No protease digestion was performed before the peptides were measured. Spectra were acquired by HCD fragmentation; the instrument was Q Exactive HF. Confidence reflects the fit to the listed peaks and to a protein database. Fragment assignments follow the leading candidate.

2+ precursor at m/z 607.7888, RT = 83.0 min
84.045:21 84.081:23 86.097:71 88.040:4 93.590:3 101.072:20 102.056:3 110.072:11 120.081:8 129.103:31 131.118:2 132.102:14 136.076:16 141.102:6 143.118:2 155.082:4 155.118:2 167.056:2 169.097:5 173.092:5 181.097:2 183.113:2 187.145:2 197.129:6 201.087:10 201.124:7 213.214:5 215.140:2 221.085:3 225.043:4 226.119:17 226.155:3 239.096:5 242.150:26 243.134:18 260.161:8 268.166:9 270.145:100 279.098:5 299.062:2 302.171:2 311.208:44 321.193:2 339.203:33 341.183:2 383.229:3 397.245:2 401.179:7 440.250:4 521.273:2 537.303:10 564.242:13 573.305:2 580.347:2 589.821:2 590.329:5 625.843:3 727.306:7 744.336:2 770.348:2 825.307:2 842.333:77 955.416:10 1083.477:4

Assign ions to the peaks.
84.045 = E-H2O immonium; 86.097 = L/I immonium; 88.040 = D immonium; 101.072 = Q immonium; 102.056 = E immonium; 132.102 = y1; 136.076 = Y immonium; 242.150 = y2-H2O; 243.134 = y2-NH3; 260.161 = y2; 401.179 = b3; 564.242 = b4; 727.306 = b5; 825.307 = b6-NH3; 842.333 = b6; 955.416 = b7; 1083.477 = b8

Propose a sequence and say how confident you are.
#1 REDYYDIQL: almost certain, 99%